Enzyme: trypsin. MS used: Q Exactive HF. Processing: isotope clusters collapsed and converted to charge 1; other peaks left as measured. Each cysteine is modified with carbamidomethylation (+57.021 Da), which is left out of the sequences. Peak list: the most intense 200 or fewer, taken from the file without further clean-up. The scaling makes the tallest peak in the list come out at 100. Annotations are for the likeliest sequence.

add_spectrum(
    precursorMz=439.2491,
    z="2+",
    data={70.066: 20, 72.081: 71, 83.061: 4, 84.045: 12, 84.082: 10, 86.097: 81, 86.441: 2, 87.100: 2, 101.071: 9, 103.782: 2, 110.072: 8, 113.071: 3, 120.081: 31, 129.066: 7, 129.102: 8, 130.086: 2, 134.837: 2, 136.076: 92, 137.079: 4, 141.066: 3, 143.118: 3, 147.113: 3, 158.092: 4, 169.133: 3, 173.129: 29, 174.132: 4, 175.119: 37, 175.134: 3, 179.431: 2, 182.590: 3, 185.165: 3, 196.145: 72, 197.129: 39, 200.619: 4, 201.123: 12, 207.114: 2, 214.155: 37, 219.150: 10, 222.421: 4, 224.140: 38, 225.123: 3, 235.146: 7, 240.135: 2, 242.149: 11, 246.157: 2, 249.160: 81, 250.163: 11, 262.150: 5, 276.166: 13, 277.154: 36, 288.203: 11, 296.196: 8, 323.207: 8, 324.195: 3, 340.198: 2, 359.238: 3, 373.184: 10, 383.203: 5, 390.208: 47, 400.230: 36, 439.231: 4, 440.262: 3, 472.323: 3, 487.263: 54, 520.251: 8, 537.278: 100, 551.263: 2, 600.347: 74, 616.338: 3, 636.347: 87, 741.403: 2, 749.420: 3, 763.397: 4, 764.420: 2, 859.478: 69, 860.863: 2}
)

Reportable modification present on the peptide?
The answer is no.

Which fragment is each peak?
y4+ (537.28); y5+ (636.35); Imm-L/I (86.10); Imm-V (72.08); y3+ (390.21); b2-H2O+ (224.14); a2+ (214.16); y1+ (175.12); Imm-F (120.08); y2+ (276.17); Imm-Q-NH3 (84.05); b2+ (242.15); y3-NH3+ (373.18); a1+ (101.07); y4-NH3+ (520.25); b3-H2O+ (323.21); y1-NH3+ (158.09); b2-NH3+ (225.12); b3-NH3+ (324.20); Imm-L/I iso1 (87.10)

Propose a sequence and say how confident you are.
QLVFNTR
Chance of being right: 99%

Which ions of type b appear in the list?
b2.

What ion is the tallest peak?
The m/z 537.278 peak is y4+, meaning the last 4 residues (FNTR), charge 1+.